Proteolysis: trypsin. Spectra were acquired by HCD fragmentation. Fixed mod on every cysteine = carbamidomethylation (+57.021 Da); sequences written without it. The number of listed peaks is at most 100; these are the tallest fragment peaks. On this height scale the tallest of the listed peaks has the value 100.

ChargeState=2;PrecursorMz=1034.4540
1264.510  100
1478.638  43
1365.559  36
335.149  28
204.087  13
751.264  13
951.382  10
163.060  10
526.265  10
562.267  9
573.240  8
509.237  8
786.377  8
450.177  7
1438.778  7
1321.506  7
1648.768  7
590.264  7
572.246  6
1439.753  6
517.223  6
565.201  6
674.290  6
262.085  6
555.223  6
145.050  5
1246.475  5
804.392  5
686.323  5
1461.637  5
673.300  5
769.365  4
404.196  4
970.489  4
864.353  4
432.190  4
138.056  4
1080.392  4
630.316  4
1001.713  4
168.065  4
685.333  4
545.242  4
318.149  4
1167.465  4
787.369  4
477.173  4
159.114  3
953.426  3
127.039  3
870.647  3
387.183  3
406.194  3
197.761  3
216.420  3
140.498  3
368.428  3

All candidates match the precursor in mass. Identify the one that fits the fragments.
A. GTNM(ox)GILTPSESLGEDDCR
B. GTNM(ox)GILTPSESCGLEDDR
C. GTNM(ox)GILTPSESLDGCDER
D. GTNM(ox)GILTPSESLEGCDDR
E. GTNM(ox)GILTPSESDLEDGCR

A, which is GTNM(ox)GILTPSESLGEDDCR.

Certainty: firm
Fragment matches: 335.149 (y(2)); 450.177 (y(3)); 565.201 (y(4)); 751.264 (y(6)); 864.353 (y(7)); 951.382 (y(8)); 1167.465 (y(10)); 1264.510 (y(11)); 1365.559 (y(12)); 1478.638 (y(13)); 1648.768 (y(15)); 477.173 (b(5)); 590.264 (b(6)); 804.392 (b(8)); 1461.637 (y(13)-NH3); 526.265 (b(6)-CH4SO); 572.246 (b(6)-H2O); 573.240 (b(6)-NH3); 685.333 (b(7)-H2O); 686.323 (b(7)-NH3); 786.377 (b(8)-H2O); 787.369 (b(8)-NH3); 562.267 (a(6)); 262.085 (int(NM(ox))); 318.149 (int(M(ox)GI)); 432.190 (int(NM(ox)GI))